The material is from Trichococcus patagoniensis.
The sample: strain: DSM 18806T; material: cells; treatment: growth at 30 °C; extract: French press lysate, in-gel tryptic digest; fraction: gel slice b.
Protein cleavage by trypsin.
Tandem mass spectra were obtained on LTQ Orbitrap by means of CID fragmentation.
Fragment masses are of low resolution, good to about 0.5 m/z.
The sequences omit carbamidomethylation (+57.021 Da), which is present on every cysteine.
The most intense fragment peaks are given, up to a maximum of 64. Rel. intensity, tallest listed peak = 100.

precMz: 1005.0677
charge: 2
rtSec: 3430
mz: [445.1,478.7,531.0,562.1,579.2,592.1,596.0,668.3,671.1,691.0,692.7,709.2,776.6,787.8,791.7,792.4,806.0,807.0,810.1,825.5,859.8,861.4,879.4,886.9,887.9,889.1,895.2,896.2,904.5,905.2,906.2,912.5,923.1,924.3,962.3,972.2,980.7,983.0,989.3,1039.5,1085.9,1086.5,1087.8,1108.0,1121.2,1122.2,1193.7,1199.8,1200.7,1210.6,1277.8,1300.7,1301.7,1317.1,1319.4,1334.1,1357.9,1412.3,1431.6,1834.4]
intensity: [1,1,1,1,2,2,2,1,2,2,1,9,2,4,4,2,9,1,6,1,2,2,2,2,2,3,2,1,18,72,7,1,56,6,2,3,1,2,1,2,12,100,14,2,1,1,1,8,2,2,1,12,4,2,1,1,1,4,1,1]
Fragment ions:
1086.5: y10
1199.8: y11 +I
1300.7: y12 +T
709.2: b6
810.1: b7 +T
923.1: b8 +I
592.1: b5-H2O
905.2: b8-H2O
906.2: b8-H2O+i
1301.7: y12+i
Candidate: AYLFDVTIPTPVLSFAVR
Confidence in the match: 99%
Chemical formula: C97H149N21O25; Theoretical neutral mass: 2008.1033 Da; Share of listed intensity explained: 67%; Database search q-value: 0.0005; Source protein: phosphoglucomutase (alpha-D-glucose-1,6-bisphosphate-dependent) (C8U37_10249, A0A2T5IQ57); Location: 109-126; Protein's organism: Trichococcus patagoniensis; Precursor neutral mass: 2008.121 Da; Order not fixed by the main ion series: A1-V6, P9-R18